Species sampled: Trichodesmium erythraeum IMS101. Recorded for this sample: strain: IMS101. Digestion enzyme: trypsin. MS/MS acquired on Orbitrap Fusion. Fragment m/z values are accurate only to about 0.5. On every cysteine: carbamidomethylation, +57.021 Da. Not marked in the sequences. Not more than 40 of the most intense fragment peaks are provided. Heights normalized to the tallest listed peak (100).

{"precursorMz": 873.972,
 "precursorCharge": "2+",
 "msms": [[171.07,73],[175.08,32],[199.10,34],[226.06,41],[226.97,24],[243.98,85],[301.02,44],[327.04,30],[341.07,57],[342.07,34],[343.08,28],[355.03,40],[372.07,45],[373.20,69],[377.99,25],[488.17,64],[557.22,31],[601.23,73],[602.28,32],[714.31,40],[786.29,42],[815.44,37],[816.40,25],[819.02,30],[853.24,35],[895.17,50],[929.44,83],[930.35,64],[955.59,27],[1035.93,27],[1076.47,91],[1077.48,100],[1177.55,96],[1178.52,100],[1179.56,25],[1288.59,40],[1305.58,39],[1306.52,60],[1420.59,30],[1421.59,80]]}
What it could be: {"VVQDQTFNTIIDVVR": 0.99}
PTMs: none
Chemical formula: C77H127N21O25
Calculated mass: 1745.9312 Da
Matched intensity: 43%
Bond coverage: 12 of 14
Source protein: Glycosyl hydrolase-like 10 domain-containing protein (Tery_2822, Q110S6)
Residues: 211-225
Species: Trichodesmium erythraeum
Measured neutral mass: 1745.929 Da
Ions assigned: 171.07 = a2, 175.08 = y1, 199.10 = b2, 327.04 = b3, 373.20 = y3, 488.17 = y4, 601.23 = y5, 602.28 = y5 13C, 714.31 = y6, 815.44 = y7, 816.40 = y7 13C, 929.44 = y8, 1076.47 = y9, 1177.55 = y10, 1305.58 = y11, 1420.59 = y12